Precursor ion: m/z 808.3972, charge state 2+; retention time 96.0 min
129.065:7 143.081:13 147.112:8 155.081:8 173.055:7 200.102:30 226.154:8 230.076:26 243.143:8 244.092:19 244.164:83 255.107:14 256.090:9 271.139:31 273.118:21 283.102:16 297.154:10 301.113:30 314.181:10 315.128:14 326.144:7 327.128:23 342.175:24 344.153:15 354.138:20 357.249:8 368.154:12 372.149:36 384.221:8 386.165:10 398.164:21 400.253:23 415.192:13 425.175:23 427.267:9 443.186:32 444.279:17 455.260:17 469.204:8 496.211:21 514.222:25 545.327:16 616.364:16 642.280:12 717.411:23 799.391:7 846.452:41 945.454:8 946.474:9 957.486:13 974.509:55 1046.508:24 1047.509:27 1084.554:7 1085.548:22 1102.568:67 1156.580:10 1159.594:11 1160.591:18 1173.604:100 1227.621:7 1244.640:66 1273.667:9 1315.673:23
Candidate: GDGAAAAQQETATSLPK [very high]
Molecular formula: C66H110N20O27
Bonds covered: 15 of 16
Stretches of unproven order: G1-D2
Ions assigned:
147.11	y1
244.16	y2
357.25	y3
444.28	y4
545.33	y5
616.36	y6
717.41	y7
846.45	y8
974.51	y9
1102.57	y10
1173.60	y11
1244.64	y12
1315.67	y13
173.06	b2
230.08	b3
301.11	b4
372.15	b5
443.19	b6
514.22	b7
642.28	b8
226.15	y2-H2O
957.49	y9-NH3
1084.55	y10-H2O
1085.55	y10-NH3
1156.58	y11-NH3
1227.62	y12-NH3
283.10	b4-H2O
354.14	b5-H2O
425.18	b6-H2O
496.21	b7-H2O
273.12	a4
344.15	a5
415.19	a6
799.39	precursor-H2O^2+
129.07	internal-GA
143.08	internal-AA
200.10	internal-AQ
244.09	internal-DGA
271.14	internal-AAQ
315.13	internal-DGAA
342.18	internal-AAAQ
368.15	internal-QQE-H2O
386.17	internal-QQE

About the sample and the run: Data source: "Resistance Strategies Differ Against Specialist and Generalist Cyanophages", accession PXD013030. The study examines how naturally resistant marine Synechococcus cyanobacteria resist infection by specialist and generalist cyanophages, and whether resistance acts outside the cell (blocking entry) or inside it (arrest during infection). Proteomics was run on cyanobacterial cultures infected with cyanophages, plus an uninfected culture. Experimental condition: organism: Synechococcus; treatment: cyanophage infection. Digestion enzyme: trypsin. The mass spectrometer used was Q Exactive, with HCD as the fragmentation method.